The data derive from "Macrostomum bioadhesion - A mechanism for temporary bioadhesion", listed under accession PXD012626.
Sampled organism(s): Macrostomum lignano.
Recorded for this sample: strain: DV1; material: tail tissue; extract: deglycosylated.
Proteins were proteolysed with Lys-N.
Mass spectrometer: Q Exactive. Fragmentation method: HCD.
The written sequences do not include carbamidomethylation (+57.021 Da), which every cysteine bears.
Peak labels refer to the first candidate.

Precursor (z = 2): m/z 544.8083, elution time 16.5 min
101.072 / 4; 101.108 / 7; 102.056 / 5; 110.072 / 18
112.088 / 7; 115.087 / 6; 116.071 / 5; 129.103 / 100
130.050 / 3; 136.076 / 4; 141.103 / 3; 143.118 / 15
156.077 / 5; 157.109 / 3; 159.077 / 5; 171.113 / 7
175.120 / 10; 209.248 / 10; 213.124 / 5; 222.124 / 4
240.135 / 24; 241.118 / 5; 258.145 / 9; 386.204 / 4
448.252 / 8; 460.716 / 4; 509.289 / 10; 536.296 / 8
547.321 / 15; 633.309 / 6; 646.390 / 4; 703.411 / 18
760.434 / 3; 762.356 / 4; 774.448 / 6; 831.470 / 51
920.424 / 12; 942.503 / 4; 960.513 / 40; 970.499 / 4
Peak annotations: y4 448.252, y5 +V 547.321, y6 +V 646.390, y7 +G 703.411, y8 +A 774.448, y9 +G 831.470, y10 +E 960.513, b2 +KE 258.145, b4 +GA 386.204, y10-H2O 942.503, b2-H2O 240.135, b2-NH3 241.118, a1 101.108, p-NH3++ 536.296, E immonium 102.056, R-NH3 immonium 112.088
Sequences that fit:
  KEGAGVVTTRA (prob. 0.99)
Modifications: none | Formula: C45H81N15O16 | Bond coverage: 7 of 10 | Observed mass: 1087.602 Da | Termini: one end was not made by the enzyme